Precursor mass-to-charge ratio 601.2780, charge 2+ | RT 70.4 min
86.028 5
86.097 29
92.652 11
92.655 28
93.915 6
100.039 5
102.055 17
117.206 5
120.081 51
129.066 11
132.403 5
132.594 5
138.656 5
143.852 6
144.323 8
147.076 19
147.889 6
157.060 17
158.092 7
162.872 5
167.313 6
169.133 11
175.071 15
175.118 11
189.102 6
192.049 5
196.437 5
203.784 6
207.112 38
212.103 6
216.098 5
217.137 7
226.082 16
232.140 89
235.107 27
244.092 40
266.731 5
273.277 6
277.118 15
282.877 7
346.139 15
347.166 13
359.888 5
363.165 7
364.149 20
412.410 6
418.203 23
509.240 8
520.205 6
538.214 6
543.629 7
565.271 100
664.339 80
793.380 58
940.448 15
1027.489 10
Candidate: SSEAYDNFLR
P(correct): 90%
Molecular formula: C52H76N14O19 | Monoisotopic mass: 1200.5411 Da | Share of listed intensity explained: 32% | Protein: Paired amphipathic helix protein Sin3a (SIN3A, A0A671TVZ1) | Protein positions: 507-516 | Organism: Sparus aurata
Interpreted peaks: 86.097 L/I immonium; 102.055 E immonium; 120.081 F immonium; 147.076 a2; 157.060 b2-H2O; 158.092 y1-NH3; 175.071 b2; 175.118 y1; 346.139 int. EAY-H2O; 364.149 int. EAY; 520.205 b5-H2O; 538.214 b5; 664.339 y5; 1027.489 y8

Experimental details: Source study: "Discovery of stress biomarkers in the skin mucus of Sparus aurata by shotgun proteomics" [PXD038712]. Sampled organism(s): Sparus aurata. Conditions of this sample: material: skin mucus; treatment: hypoxia. The protease here was trypsin. For these measurements the instrument was Q Exactive.